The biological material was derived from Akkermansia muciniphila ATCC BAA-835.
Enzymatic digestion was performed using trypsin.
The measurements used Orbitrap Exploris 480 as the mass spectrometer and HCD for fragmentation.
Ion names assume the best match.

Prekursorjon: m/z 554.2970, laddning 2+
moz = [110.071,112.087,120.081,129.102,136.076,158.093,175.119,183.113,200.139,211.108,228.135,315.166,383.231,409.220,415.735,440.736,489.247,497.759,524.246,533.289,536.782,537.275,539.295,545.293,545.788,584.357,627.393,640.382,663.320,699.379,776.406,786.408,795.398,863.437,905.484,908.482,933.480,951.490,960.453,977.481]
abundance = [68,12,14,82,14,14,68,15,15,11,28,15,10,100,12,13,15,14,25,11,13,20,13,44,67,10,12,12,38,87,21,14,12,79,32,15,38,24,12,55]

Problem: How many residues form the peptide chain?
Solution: Residues: 9.

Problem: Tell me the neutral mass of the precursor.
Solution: Multiplying (m/z − 1.00728) by 2 gives a neutral mass of 1106.579 Da.

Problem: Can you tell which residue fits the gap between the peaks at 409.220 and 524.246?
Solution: Gap 115.026: aspartate (D), residue mass 115.027.

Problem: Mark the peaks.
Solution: 175.119 y1; 409.220 y3; 524.246 y4; 440.736 y7²⁺; 497.759 y8²⁺; 228.135 b2; 315.166 b3; 584.357 b5; 699.379 b6; 786.408 b7; 933.480 b8; 158.093 y1-NH3; 663.320 y5-NH3; 776.406 y6-NH3; 863.437 y7-NH3; 977.481 y8-NH3; 489.247 y8-NH3²⁺; 211.108 b2-NH3; 200.139 a2; 905.484 a8; 545.293 p-H2O²⁺; 545.788 p-NH3²⁺; 112.087 immonium R-NH3; 120.081 immonium F

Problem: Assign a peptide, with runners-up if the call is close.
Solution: LNSIRDSFR
Estimated confidence: confident, 99%
Runners-up: -

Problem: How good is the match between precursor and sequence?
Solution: Against the calculated m/z of 554.2989, the error is -3.4 ppm.

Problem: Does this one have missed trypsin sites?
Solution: 1 altogether: after R5.

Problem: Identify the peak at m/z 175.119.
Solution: The ion y1 gives the peak at m/z 175.119; it corresponds to the last residue (R), charge 1+.

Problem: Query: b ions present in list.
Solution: b2, b3, b5, b6, b7 and b8.